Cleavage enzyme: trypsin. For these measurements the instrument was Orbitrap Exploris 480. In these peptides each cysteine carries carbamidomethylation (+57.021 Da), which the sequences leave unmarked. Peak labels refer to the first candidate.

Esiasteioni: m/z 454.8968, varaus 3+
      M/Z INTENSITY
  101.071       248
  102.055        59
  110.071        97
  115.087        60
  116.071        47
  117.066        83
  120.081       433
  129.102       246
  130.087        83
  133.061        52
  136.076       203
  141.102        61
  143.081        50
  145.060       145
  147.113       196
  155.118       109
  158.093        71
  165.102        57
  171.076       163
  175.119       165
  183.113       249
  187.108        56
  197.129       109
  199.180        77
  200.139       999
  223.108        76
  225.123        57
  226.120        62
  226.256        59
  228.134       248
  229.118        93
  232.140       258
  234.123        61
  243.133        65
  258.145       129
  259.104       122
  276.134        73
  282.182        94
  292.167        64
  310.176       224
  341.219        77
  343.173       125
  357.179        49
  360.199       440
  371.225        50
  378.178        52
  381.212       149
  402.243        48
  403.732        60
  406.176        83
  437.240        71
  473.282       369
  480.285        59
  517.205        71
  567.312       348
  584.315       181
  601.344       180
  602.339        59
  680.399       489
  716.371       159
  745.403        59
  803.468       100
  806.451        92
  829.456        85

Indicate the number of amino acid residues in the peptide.
12 residues in total.

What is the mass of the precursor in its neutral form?
1361.669 Da = 3 × (m/z − 1.00728).

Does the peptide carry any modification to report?
Modifications to report: none.

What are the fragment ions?
175.119 y1 +R, 232.140 y2 +G, 360.199 y3 +Q, 473.282 y4 +L, 601.344 y5 +Q, 716.371 y6 +D, 829.456 y7 +L, 145.060 b2 +GS, 259.104 b3 +N, 406.176 b4 +F, 158.093 y1-NH3, 343.173 y3-NH3, 584.315 y5-NH3, 517.205 b5-NH3, 117.066 a2, 378.178 a4, 357.179 int QLD, 101.071 imm. Q, 120.081 imm. F

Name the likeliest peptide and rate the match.
GSNFQLDQLQGR - 99%